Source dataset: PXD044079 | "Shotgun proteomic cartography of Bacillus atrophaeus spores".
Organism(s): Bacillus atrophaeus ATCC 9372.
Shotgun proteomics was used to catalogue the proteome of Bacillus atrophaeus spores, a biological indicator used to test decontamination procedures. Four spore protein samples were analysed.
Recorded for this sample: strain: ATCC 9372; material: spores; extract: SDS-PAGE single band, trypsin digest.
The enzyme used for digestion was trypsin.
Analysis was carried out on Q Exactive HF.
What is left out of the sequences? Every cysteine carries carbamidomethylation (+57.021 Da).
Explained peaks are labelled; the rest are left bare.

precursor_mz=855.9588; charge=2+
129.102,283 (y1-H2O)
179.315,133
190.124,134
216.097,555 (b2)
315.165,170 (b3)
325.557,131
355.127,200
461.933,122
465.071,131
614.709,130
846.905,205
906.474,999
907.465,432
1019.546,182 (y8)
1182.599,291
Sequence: TNVTLYIPQKQYDK (highly likely, 90%)
PTMs: none | Precursor mass error: +2.5 ppm | Share of listed intensity explained: 29% | Bond coverage: 3 of 13 | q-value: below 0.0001 | Residues the ladder does not order: T1-N2, T4-Y6, I7-K14